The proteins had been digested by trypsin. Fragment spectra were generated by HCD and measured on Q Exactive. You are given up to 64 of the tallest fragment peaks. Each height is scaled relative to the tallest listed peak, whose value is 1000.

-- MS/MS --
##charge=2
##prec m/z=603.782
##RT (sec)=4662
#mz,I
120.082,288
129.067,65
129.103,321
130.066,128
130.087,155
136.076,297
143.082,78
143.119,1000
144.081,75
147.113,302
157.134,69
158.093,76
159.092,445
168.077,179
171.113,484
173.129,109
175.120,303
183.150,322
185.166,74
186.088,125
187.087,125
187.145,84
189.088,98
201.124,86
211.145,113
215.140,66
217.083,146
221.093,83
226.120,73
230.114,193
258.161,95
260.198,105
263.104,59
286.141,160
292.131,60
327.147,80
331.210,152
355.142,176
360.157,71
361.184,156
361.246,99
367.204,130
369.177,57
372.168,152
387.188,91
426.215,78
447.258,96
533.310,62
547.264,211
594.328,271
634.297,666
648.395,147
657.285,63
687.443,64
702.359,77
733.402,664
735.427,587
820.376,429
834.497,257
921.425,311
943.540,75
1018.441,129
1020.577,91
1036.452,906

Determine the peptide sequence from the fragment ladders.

The precursor ion (m/z 603.782, charge 2+) has a neutral mass of 1205.549 Da.

y ladder as read from the C-terminus, with water plus a proton (19.018) as the base:
y1 175.120: +156.102 = R
y ion 361.184: +186.064 = a gap consistent with W, or A + D, or E + G
y ion 547.264: +186.080 = W
y ion 634.297: +87.033 = S
y ion 820.376: +186.079 = W
y ion 921.425: +101.049 = T
y ion 1036.452: +115.027 = D
The last y ion falls 170.10 short of MH+, which corresponds to a gap consistent with A + V, or G + L/I

Reading the b ions from the N-terminus, with a proton (1.007) as the start:
b2 171.113: +170.106 = a gap consistent with A + V, or G + L/I
b3 286.141: +115.028 = D
b4 387.188: +101.047 = T

These steps get as far as {170.106}DTWSW{186.064}R, leaving the gaps open.

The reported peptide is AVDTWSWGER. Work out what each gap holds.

AV weighs 170.106, for the gap of 170.106.
GE weighs 186.064, for the gap of 186.064.
The peptide's calculated mass is 1205.547 Da.

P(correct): 0.99
Peak annotations:
  143.119 a2
  158.093 y1-NH3
  159.092 W immonium
  171.113 b2
  175.120 y1
  189.088 int. DT-CO
  217.083 int. DT
  286.141 b3
  361.184 y3
  369.177 b4-H2O
  387.188 b4
  547.264 y4
  634.297 y5
  820.376 y6
  921.425 y7
  1018.441 y8-H2O
  1036.452 y8